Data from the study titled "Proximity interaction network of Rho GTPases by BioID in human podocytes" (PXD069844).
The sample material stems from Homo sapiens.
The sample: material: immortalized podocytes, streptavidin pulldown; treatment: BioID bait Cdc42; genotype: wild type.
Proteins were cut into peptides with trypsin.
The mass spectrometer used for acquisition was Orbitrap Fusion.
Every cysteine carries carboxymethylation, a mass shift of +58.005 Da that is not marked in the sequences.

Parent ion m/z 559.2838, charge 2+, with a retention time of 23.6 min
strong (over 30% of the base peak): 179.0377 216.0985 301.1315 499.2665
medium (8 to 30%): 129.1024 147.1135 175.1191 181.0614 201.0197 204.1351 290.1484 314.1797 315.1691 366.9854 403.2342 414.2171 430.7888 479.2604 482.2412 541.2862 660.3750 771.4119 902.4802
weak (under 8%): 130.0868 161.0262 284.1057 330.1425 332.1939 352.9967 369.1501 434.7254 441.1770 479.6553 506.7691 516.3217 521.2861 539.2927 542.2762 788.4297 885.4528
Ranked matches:
1. SQNQGSLAQGK	almost certain, 99%
Formula: C44H76N16O18; Calculated monoisotopic mass: 1116.5523 Da; Mass error: +0.6 ppm; Intensity explained: 37%; Cleavages seen: 8 of 10; Taxon: Homo sapiens; Neutral mass: 1116.553 Da; Order not fixed by the main ion series: S1-Q2, G5-S6
Fragment matches:
129.10,y1-H2O
130.09,y1-NH3
147.11,y1
204.14,y2
216.10,b2
315.17,y3-NH3
330.14,b3
332.19,y3
403.23,y4
441.18,b4-NH3
506.77,y10-H2O 2+
516.32,y5
660.38,y7
771.41,y8-NH3
788.43,y8
885.45,y9-NH3
902.48,y9